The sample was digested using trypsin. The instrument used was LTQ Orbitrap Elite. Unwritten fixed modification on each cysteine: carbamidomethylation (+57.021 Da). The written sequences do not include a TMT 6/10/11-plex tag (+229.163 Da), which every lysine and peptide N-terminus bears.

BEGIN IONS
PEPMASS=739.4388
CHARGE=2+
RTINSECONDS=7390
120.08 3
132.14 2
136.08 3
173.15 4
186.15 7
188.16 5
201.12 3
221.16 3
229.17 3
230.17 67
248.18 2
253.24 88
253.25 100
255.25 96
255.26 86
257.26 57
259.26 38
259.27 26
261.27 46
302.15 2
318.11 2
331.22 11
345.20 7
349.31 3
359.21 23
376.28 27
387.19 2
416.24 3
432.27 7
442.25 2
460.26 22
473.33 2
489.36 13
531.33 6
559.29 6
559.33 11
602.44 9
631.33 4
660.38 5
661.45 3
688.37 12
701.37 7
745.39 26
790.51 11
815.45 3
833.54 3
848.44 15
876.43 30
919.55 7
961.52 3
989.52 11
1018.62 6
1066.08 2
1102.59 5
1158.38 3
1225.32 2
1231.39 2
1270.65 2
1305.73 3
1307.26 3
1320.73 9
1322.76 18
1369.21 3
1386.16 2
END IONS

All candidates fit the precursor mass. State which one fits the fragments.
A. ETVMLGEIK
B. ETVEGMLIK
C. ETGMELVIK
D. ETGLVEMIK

(B)
Tally of matched b and y ions: 9 for A, 14 for B, 7 for C and 7 for D.

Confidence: secure, 99%
Ion assignments: {"230.17": "intact tag", "302.15": "internal GML", "318.11": "internal EGM", "331.22": "a1", "359.21": "b1", "376.28": "y1", "387.19": "internal TVEG", "432.27": "a2", "442.25": "b2-H2O", "460.26": "b2", "489.36": "y2", "531.33": "a3", "559.33": "b3", "602.44": "y3", "660.38": "a4", "688.37": "b4", "745.39": "b5", "790.51": "y5", "848.44": "a6", "876.43": "b6", "919.55": "y6", "961.52": "a7", "989.52": "b7", "1018.62": "y7", "1102.59": "b8"}